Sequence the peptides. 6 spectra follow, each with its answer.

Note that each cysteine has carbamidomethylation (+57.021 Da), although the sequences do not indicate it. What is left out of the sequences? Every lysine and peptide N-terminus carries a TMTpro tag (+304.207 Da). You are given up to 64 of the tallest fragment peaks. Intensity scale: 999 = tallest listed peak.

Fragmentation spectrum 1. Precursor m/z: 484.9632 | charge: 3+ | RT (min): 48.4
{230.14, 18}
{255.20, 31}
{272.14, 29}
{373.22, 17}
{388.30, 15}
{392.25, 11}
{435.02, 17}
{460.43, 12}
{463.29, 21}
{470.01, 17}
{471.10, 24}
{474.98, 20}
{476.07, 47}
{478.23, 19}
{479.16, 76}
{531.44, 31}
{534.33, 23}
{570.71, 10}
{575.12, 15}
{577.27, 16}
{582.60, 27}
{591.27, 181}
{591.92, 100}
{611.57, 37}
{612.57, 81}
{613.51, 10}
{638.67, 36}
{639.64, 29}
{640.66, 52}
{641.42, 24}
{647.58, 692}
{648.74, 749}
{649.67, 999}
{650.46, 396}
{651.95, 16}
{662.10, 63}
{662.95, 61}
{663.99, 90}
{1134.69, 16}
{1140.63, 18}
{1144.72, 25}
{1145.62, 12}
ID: SAASQKPR
Certainty: very likely, 90%
Modifications: only the fixed ones | Molecular formula: C50[13C]14H111N15[15N]4O18 | Calculated monoisotopic mass: 1451.8706 Da | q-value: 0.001 | Measured neutral mass: 1451.868 Da
Annotated peaks:
272.14: y2
531.44: y7^2+
463.29: b2
534.33: b3
591.27: b6^2+
255.20: y2-NH3
582.60: b6-H2O^2+
479.16: prec-H2O^3+

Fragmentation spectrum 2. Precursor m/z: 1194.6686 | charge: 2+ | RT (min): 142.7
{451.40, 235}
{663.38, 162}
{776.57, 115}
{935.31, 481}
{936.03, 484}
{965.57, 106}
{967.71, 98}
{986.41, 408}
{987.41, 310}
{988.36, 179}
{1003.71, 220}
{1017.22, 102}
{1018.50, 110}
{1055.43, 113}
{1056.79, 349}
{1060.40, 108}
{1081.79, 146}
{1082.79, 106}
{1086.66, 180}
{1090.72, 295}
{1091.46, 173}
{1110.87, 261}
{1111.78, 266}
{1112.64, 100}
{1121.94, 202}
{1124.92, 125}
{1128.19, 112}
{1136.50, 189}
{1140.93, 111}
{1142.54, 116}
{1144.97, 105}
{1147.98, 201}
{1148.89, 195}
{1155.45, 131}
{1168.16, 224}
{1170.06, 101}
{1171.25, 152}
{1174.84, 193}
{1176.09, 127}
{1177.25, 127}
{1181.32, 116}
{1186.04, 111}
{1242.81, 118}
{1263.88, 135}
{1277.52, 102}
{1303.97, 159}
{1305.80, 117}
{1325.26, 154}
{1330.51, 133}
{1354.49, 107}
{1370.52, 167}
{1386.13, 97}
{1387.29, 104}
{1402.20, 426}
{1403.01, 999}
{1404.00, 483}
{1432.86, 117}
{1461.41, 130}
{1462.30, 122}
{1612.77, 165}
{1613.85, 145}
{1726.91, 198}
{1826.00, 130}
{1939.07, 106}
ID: EASSASQFEELEIVLK
Certainty: very likely, 90%
Modifications: only the fixed ones | Molecular formula: C94[13C]14H176N20[15N]4O35 | Calculated monoisotopic mass: 2387.3081 Da | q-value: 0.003 | Measured neutral mass: 2387.323 Da
Annotated peaks:
451.40: y1
663.38: y3
776.57: y4
1018.50: y6
1147.98: y7
965.57: b7
1370.52: b10
1612.77: b12
1186.04: prec-H2O^2+
1613.85: b12 iso1

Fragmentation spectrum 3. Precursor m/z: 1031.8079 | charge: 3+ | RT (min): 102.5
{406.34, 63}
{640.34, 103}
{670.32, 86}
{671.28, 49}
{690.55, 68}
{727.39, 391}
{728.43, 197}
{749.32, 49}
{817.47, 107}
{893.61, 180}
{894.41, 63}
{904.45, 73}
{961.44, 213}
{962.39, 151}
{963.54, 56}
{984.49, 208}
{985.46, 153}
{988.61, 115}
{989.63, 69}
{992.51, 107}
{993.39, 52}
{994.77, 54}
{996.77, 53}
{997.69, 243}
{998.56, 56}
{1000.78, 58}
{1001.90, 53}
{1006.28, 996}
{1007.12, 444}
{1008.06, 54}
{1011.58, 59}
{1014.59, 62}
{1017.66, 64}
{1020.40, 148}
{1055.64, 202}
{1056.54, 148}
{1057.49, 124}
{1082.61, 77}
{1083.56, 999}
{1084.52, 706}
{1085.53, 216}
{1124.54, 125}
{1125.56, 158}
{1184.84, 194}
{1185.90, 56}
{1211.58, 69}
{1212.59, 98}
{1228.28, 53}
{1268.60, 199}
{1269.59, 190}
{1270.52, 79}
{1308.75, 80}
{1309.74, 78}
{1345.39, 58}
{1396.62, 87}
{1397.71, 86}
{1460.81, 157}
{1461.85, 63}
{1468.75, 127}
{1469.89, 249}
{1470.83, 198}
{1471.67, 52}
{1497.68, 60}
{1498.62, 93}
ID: TSFSPCVPQCQTQGSYGSFTEQHR
Certainty: near certain, 99%
Modifications: only the fixed ones | Molecular formula: C125[13C]7H198N36[15N]2O44S2 | Calculated monoisotopic mass: 3092.4041 Da | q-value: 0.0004 | Measured neutral mass: 3092.402 Da
Annotated peaks:
670.32: y5
817.47: y6
904.45: y7
961.44: y8
1124.54: y9
1211.58: y10
1268.60: y11
1396.62: y12
1497.68: y13
749.32: y13^2+
893.61: y15^2+
1006.28: y17^2+
1055.64: y18^2+
406.34: b1
640.34: b3
727.39: b4
984.49: b6
1083.56: b7
1308.75: b9
1468.75: b10
1212.59: b19^2+
671.28: y5 iso1
728.43: b4 iso1
962.39: y8 iso1
1084.52: b7 iso1
1269.59: y11 iso1
1309.74: b9 iso1
1397.71: y12 iso1

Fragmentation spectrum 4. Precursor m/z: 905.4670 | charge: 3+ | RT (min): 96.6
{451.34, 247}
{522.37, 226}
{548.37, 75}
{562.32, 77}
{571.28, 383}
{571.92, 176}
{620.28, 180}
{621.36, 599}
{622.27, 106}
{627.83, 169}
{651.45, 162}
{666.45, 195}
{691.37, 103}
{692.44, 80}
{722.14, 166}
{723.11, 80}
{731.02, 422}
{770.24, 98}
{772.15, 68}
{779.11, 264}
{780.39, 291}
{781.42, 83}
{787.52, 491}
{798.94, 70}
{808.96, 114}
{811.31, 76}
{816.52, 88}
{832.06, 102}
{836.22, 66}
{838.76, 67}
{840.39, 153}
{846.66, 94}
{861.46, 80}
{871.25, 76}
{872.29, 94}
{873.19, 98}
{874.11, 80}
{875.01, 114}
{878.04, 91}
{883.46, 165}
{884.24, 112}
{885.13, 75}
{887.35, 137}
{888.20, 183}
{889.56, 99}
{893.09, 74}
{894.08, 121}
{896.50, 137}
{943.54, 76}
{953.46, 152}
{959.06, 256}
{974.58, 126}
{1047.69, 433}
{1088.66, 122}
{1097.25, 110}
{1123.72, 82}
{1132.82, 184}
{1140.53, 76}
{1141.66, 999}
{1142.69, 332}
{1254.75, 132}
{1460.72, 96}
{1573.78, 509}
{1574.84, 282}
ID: STQPQQNNEELPTYEEAK
Certainty: near certain, 99%
Modifications: only the fixed ones | Molecular formula: C104[13C]14H186N26[15N]4O42 | Calculated monoisotopic mass: 2713.3692 Da | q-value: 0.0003 | Measured neutral mass: 2713.379 Da
Annotated peaks:
451.34: y1
522.37: y2
651.45: y3
780.39: y4
943.54: y5
1141.66: y7
571.28: y7^2+
1254.75: y8
627.83: y8^2+
871.25: y12^2+
1047.69: y15^2+
621.36: b3
974.58: b6
1088.66: b7
666.45: b9^2+
1460.72: b10
731.02: b10^2+
1573.78: b11
787.52: b11^2+
836.22: b12^2+
1097.25: b16^2+
1132.82: b17^2+
959.06: b14-H2O^2+
622.27: b3 iso1
781.42: y4 iso1
1142.69: y7 iso1
1574.84: b11 iso1

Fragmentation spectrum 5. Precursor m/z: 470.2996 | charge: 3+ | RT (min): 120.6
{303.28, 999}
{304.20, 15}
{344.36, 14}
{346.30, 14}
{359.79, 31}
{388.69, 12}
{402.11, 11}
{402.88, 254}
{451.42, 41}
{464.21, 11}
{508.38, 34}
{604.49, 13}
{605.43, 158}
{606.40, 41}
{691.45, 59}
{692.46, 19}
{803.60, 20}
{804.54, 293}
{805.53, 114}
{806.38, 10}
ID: TVWLPGK
Certainty: near certain, 99%
Modifications: only the fixed ones | Molecular formula: C55[13C]14H111N11[15N]4O15 | Calculated monoisotopic mass: 1407.8735 Da | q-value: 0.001 | Measured neutral mass: 1407.877 Da
Annotated peaks:
508.38: y2
605.43: y3
303.28: y3^2+
359.79: y4^2+
691.45: b3
804.54: b4
402.88: b4^2+
606.40: y3 iso1
692.46: b3 iso1
805.53: b4 iso1

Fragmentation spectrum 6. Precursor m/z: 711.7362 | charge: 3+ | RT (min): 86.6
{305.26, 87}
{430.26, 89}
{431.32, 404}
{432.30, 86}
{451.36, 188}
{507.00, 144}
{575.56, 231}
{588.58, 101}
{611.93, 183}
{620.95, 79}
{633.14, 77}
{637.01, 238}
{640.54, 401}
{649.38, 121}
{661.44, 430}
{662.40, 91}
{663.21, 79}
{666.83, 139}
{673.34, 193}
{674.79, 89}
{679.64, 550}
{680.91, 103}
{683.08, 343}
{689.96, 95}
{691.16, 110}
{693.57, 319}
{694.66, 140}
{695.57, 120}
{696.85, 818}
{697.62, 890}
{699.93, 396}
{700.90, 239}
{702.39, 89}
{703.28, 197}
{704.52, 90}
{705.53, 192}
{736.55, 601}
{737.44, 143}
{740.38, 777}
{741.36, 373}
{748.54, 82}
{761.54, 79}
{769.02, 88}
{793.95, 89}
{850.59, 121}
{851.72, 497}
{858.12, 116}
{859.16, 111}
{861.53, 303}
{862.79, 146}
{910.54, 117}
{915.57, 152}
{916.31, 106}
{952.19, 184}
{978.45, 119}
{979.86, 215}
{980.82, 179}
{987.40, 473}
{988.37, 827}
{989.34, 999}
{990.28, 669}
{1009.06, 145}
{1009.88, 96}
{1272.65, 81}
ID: TQDVLPTSQGVDHK
Certainty: very likely, 90%
Modifications: only the fixed ones | Molecular formula: C80[13C]14H155N21[15N]4O30 | Calculated monoisotopic mass: 2132.1723 Da | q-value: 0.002 | Measured neutral mass: 2132.187 Da
Annotated peaks:
451.36: y1
703.28: y3
430.26: y5^2+
987.40: y6
1272.65: y9
637.01: y9^2+
693.57: y10^2+
649.38: b3
861.53: b5
588.58: y8^2+ or y2

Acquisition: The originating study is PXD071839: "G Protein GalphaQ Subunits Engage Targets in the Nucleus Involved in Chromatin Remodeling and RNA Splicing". This sample is of Homo sapiens origin. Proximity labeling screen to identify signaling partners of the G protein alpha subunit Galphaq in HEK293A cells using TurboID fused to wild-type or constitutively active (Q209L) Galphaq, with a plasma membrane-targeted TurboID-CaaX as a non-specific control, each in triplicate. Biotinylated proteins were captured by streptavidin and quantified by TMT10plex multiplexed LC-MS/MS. Recorded for this sample: strain: HEK293A; material: cells; extract: streptavidin pulldown of biotinylated proteins; multiplexed conditions: Galphaq(Q209L)-TurboID, Galphaq(wild type)-TurboID, TurboID-CaaX control. Enzyme: trypsin. Acquisition details: instrument Orbitrap Fusion, fragmentation CID. The fragment scans are low resolution (about ±0.5 m/z).